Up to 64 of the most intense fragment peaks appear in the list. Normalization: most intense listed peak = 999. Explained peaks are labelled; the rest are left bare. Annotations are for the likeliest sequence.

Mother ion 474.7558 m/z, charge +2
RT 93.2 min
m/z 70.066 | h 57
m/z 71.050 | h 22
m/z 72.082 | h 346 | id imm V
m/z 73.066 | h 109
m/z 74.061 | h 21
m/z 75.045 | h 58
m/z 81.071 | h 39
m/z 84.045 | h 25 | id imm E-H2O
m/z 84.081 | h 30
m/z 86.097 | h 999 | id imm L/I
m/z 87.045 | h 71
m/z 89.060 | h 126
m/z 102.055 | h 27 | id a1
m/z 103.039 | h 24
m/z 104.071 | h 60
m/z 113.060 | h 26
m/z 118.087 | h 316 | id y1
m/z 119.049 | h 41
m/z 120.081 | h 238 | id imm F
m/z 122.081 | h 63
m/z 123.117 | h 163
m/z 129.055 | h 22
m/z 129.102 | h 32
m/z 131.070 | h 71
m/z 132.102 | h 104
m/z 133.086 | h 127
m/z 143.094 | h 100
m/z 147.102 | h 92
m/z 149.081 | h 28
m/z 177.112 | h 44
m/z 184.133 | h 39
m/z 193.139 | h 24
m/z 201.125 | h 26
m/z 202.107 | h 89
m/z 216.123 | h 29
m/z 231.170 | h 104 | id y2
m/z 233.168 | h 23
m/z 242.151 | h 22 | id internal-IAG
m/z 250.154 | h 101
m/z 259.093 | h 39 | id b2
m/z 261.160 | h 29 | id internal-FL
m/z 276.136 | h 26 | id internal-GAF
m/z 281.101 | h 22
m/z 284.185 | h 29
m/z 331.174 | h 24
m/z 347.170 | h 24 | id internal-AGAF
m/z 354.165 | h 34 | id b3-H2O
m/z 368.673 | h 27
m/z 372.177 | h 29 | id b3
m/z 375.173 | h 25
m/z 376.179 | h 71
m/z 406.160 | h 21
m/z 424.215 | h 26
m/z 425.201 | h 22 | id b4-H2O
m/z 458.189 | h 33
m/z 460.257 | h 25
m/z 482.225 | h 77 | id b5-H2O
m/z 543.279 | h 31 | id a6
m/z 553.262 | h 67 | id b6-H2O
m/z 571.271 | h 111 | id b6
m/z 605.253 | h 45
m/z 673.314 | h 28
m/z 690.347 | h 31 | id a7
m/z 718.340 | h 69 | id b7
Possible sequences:
1. EEIAGAFLV [0.98]
Calculated monoisotopic mass: 947.4964 Da | Error: +0.7 ppm | Backbone bonds with an ion: 5 of 8 | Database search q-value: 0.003 | Protein match: FIGNL1-interacting regulator of recombination and mitosis (FIRRM, Q9NSG2) | Position in protein: 300-308 | Taxon: Homo sapiens | Neutral mass: 947.497 Da | Order not fixed by the main ion series: A4-A6

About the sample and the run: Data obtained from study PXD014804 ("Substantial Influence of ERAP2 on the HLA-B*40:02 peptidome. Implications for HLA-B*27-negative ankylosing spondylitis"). Sample organism: Homo sapiens. Sample details: strain: HMy2.C1R transfected with HLA-B*40:02; material: B lymphoblastoid cells; extract: HLA class I-bound peptides (W6/32 immunoaffinity, acid elution). Undigested sample; no protease applied. The instrument in this experiment was Q Exactive; ions were fragmented by HCD.